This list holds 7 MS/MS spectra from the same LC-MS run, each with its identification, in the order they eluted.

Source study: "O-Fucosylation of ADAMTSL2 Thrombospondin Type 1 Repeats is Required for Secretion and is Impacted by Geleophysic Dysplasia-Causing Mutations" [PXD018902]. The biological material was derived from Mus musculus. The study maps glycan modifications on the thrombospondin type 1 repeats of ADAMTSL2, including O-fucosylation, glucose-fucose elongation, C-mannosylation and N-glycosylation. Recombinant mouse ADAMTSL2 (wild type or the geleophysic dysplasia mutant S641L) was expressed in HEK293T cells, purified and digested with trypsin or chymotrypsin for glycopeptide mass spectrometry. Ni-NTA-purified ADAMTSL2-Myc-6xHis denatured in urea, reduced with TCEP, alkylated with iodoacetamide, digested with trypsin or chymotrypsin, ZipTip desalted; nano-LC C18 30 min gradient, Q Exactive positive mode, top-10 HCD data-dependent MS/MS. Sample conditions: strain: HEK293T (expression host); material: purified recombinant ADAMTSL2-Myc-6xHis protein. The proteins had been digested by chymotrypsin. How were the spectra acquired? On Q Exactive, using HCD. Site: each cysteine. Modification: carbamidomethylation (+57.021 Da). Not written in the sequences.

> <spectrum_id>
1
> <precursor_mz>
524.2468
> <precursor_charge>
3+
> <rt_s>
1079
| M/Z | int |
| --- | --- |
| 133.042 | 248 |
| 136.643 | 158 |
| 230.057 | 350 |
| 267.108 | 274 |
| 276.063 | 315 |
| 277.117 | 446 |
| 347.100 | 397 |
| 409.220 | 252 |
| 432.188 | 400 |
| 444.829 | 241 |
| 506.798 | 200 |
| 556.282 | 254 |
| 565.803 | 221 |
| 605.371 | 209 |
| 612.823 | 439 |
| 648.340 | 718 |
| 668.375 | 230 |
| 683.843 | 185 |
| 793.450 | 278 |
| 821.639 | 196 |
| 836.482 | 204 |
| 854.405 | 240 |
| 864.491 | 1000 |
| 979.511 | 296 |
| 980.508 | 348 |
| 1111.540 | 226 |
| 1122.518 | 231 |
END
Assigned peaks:
133.042,a1
267.108,int HE
276.063,b2
277.117,y2-H2O
347.100,b3
432.188,y3
556.282,y9(2+)
612.823,y10(2+)
648.340,y11(2+)
854.405,y7
1111.540,y9
1122.518,b10-NH3
Peptide candidates:
1. CDALTRPEPVHEF (probable, 90%)
Precursor error: -3.8 ppm
Order not shown by the fragments: C1-D2, T5-R6, P7-V10, H11-F13

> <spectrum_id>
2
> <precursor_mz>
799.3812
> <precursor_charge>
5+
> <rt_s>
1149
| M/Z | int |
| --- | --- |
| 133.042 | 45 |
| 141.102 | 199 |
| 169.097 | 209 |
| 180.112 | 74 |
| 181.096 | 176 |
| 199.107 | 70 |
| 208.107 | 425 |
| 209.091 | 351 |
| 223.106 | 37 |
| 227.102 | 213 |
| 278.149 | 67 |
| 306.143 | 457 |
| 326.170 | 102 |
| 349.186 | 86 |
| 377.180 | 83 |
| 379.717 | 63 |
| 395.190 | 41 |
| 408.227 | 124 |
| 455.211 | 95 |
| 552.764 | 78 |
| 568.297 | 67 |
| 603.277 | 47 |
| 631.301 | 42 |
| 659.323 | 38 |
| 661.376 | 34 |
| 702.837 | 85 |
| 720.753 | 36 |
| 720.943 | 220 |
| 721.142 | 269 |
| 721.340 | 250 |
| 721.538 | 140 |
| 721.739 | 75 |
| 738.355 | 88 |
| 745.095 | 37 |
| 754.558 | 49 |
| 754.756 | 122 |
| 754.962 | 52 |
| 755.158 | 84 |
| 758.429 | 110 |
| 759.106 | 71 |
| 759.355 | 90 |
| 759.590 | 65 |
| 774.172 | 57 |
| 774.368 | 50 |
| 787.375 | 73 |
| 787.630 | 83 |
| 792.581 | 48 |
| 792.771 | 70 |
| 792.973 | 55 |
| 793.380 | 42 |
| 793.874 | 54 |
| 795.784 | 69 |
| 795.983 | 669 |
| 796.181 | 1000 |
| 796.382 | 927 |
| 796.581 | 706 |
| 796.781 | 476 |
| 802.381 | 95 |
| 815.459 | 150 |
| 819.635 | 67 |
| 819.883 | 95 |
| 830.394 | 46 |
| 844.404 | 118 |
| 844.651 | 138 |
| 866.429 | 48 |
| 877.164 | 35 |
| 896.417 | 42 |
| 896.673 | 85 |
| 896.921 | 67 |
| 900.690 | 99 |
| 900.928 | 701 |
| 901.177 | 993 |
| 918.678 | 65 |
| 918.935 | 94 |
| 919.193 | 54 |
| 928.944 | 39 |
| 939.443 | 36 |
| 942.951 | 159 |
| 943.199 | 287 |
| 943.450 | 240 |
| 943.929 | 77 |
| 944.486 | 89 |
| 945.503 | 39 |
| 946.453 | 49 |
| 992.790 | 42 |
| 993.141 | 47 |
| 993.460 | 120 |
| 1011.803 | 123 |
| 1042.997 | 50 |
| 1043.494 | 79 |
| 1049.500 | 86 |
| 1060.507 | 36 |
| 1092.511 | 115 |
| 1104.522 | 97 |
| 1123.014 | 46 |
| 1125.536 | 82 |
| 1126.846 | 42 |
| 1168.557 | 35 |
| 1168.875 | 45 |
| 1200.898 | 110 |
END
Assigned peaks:
133.042,C(cam) immonium
208.107,b2-H2O
209.091,b2-NH3
223.106,y2
306.143,b3-NH3
326.170,int PEV
377.180,b4-NH3
379.717,y7(2+)
395.190,int PAPE
408.227,y4
455.211,int PEVE
552.764,y10(2+)
568.297,int PEVEL
603.277,b6-NH3
631.301,y18(3+)
659.323,y13(2+)
661.376,y6
702.837,y14(2+)
738.355,y15(2+)
758.429,y7
774.368,y22(3+)
793.380,y16-H2O(2+)
793.874,y16-NH3(2+)
795.784,p-H2O(5+)
795.983,p-NH3(5+)
796.181,p-NH3(5+) 13C
796.382,p-NH3(5+) 13C2
796.581,p-NH3(5+) 13C3
802.381,y16(2+)
815.459,y8
830.394,b8-H2O
866.429,y17(2+)
928.944,b18-NH3(2+)
944.486,y9
946.453,y18(2+)
993.460,b19-NH3(2+)
1042.997,b20-NH3(2+)
1043.494,b20-NH3(2+) 13C
1060.507,y20(2+)
1104.522,y10
1123.014,b21-NH3(2+)
Peptide candidates:
1. QPPAPEVELGPSRGQESNEVCKQASGGVCEGPPRGKGF (probable, 90%)
Precursor error: -5.2 ppm
Order not shown by the fragments: Q1-E16, S17-N18, E19-V20, G26-V28, P33-R34, G35-K36, G37-F38

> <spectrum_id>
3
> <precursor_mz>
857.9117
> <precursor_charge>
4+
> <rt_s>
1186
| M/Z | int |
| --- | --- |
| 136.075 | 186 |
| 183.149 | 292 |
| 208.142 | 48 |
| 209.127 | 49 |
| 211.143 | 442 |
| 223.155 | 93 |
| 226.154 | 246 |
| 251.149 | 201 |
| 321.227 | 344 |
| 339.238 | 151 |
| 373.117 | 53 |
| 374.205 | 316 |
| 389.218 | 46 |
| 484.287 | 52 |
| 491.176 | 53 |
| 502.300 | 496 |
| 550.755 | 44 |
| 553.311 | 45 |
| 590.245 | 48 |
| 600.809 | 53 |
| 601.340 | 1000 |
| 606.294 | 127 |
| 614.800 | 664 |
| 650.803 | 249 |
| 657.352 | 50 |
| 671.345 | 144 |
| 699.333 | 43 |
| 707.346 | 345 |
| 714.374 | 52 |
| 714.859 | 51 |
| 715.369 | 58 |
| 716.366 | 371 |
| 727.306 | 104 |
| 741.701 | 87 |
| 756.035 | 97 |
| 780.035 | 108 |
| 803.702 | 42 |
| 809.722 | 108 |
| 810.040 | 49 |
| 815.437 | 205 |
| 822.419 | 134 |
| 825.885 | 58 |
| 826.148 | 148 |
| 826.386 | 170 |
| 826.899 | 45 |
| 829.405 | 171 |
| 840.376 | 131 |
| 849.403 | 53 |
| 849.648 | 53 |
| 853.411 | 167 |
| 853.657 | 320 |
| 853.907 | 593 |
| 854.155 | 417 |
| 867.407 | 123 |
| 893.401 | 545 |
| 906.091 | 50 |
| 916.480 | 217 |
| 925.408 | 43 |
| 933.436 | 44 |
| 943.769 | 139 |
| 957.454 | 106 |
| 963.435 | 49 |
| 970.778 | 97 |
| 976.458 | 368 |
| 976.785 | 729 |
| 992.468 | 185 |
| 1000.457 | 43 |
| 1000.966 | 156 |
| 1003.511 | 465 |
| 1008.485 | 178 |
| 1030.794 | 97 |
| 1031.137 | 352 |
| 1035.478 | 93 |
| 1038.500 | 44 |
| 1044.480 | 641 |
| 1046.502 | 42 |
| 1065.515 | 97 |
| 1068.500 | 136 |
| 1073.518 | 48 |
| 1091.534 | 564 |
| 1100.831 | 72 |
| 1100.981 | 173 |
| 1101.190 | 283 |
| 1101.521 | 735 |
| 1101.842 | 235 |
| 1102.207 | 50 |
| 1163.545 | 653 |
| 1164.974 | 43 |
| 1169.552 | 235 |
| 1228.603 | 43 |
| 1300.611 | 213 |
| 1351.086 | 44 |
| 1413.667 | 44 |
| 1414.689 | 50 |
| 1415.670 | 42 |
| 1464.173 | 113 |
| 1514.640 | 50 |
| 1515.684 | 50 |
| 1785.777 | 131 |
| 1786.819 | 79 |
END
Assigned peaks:
136.075,Y immonium
183.149,int PL-CO
208.142,b2-H2O
209.127,b2-NH3
211.143,int PL
223.155,int HI-CO
226.154,b2
251.149,int HI
321.227,b3-H2O
339.238,b3
373.117,int PCD
374.205,int PLY
484.287,b4-H2O
491.176,int YPDD
502.300,b4
590.245,int PDDYV
601.340,y5
606.294,b10-NH3(2+)
614.800,b10(2+)
650.803,y11(2+)
671.345,b11(2+)
699.333,y6-NH3
707.346,y12(2+)
714.374,b6
714.859,b12(2+)
716.366,y6
727.306,int PDDYVH
756.035,b19(3+)
780.035,y20(3+)
815.437,y7
822.419,b14(2+)
825.885,y28(4+)
829.405,b7
853.411,p-H2O(4+)
853.657,p-NH3(4+)
853.907,p-NH3(4+) 13C
854.155,p-NH3(4+) 13C2
867.407,y22(3+)
893.401,y15(2+)
916.480,y8
957.454,y16(2+)
976.458,y25(3+)
976.785,y25(3+) 13C
992.468,b8
1000.966,y17(2+)
1003.511,y9
1008.485,b17(2+)
1030.794,y26(3+)
1035.478,y18-H2O(2+)
1044.480,y18(2+)
1068.500,y27(3+)
1073.518,b9-H2O
1091.534,b9
1163.545,y10
1169.552,y20(2+)
1228.603,b10
1300.611,y11
1413.667,y12
1464.173,y25(2+)
1785.777,y15
Peptide candidates:
1. KPLYPDDYVHISSKPCDLHCSTVDGQRQL (secure, 99%)
Precursor error: -3.3 ppm
Order not shown by the fragments: P5-D6, P15-D17, G25-L29

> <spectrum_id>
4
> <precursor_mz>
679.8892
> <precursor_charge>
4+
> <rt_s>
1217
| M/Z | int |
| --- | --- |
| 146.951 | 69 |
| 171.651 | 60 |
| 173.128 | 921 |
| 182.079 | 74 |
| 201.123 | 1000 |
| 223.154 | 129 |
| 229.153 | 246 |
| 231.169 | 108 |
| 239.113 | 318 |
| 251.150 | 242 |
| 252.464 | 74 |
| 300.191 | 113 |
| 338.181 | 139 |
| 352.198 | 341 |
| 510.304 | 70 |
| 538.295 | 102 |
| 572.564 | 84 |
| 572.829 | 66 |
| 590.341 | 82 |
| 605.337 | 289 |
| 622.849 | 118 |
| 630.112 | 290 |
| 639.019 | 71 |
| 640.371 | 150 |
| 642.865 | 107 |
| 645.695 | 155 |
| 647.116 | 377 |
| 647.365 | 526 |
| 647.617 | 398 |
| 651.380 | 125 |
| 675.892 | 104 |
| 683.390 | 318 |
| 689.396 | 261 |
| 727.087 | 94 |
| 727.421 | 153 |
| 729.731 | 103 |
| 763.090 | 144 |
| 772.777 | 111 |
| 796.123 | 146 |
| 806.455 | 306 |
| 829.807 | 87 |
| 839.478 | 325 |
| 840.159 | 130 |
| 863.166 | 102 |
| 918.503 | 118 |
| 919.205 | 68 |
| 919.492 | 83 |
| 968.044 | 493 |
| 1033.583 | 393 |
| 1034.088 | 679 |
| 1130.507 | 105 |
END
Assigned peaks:
173.128,a2
201.123,b2
223.154,int HI-CO
231.169,y2
239.113,int TH
251.150,int HI
300.191,b3
338.181,int VTH
352.198,int THI
510.304,a5
538.295,b5
572.829,y10(2+)
651.380,b6
689.396,y19(3+)
727.087,y20(3+)
727.421,y20(3+) 13C
772.777,y21(3+)
806.455,y22(3+)
839.478,y23(3+)
1033.583,y19(2+)
1034.088,b19-H2O(2+)
Peptide candidates:
1. SLVTHIPAGARDIQIVERKKSADVL (probable, 90%)
Precursor error: -4.4 ppm
Order not shown by the fragments: S1-L2, P7-I15, V16-D23, V24-L25

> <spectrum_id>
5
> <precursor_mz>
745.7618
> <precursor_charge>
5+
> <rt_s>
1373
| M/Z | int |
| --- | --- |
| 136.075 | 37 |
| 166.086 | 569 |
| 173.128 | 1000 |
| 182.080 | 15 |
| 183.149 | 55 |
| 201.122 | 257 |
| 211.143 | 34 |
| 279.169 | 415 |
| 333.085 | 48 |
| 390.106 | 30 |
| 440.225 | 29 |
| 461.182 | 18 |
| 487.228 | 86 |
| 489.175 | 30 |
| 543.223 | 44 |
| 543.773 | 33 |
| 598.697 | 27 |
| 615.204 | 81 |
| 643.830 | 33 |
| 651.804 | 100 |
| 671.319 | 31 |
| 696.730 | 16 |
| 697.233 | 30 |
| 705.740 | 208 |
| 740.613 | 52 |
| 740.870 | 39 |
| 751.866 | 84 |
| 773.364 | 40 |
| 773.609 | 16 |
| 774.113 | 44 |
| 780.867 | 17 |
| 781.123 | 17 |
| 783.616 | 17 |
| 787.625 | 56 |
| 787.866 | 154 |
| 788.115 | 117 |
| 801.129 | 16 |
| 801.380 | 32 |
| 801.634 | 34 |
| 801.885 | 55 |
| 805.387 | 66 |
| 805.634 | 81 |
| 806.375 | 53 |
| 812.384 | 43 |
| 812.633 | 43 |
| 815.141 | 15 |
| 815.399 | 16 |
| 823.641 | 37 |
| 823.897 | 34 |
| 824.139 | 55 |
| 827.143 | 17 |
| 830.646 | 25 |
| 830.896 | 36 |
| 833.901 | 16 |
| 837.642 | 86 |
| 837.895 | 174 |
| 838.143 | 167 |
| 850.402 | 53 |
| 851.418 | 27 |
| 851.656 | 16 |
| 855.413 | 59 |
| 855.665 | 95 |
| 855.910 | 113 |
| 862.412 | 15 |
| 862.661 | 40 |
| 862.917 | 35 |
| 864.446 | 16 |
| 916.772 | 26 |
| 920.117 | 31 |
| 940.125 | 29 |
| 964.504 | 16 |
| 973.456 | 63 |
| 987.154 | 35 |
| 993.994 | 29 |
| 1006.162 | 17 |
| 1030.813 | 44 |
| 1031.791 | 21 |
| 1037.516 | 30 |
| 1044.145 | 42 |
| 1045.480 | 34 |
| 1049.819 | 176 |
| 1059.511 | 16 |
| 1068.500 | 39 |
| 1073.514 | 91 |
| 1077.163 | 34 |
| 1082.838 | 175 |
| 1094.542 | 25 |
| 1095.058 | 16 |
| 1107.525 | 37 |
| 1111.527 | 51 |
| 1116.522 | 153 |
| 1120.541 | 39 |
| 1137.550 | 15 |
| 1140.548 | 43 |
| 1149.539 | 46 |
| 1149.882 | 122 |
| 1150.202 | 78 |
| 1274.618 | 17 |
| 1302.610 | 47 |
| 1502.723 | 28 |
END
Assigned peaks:
166.086,y1
173.128,a2
201.122,b2
279.169,y2
333.085,int GCD
390.106,int GCDG
440.225,int PARD
543.223,int PIGCD
643.830,b12(2+)
705.740,y32(5+)
751.866,b14(2+)
851.418,y23(3+)
862.412,y8-H2O
916.772,b25(3+)
964.504,b18(2+)
1045.480,b10
1116.522,b31(3+)
1149.539,b32(3+)
1149.882,b32(3+) 13C
1502.723,b14
Peptide candidates:
1. TVPARDGTSCKLTDLRGVCVSGKCEPIGCDGVLF (probable, 90%)
Precursor error: -3.1 ppm
Order not shown by the fragments: T1-V2, P3-C10, T13-D14, L15-V18, C19-E25, P26-G31

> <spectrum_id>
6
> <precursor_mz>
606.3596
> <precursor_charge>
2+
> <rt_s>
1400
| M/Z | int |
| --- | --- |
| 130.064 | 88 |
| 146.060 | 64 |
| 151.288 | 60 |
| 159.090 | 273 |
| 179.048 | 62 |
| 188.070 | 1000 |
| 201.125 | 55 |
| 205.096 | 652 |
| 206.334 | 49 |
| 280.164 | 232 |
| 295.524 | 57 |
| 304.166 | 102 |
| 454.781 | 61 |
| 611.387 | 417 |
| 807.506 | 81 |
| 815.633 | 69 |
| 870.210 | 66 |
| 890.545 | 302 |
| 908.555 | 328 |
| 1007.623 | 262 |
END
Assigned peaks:
159.090,W immonium
201.125,int VT
205.096,y1
304.166,y2
454.781,b10(2+)
611.387,b7
807.506,b9
890.545,b10-H2O
908.555,b10
1007.623,b11
Peptide candidates:
1. KVAIAGAPVTVW (probable, 90%)
Precursor error: -2.3 ppm
Order not shown by the fragments: K1-A7, P8-V9

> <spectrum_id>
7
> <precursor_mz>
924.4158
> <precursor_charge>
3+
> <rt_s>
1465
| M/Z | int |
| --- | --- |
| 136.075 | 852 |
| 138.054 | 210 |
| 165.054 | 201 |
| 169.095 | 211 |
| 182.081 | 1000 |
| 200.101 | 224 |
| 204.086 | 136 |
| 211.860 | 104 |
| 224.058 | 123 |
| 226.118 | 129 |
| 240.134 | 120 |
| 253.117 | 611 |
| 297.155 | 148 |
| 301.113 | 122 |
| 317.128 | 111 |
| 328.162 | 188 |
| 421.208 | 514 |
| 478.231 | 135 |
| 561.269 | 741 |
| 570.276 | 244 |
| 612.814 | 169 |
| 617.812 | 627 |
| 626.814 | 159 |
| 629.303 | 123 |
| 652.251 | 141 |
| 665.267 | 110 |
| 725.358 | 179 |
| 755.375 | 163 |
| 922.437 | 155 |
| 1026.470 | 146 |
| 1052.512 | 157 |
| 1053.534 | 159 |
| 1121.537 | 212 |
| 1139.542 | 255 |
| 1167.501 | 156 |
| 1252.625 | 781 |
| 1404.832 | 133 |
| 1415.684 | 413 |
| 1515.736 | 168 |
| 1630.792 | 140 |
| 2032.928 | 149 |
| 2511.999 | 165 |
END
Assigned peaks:
136.075,Y immonium
169.095,int AP
182.081,y1
200.101,b2
226.118,int GAP
240.134,int PAA
253.117,y2
297.155,int GPAA
301.113,int NEG
328.162,b4
421.208,y4
478.231,y5
561.269,b12-H2O(2+)
570.276,b12(2+)
617.812,b13-H2O(2+)
626.814,b13(2+)
755.375,b8
1052.512,b11
1121.537,b12-H2O
1139.542,b12
1167.501,b22-NH3(2+)
1252.625,b13
1415.684,b14
2032.928,b19-H2O
Peptide candidates:
1. AQGAPRSSPAESLYVDYEENEGPAAY (probable, 90%)
Precursor error: -3.7 ppm
Order not shown by the fragments: A1-Q2, G3-A4, P5-S8, P9-E11, V15-E21, P23-A24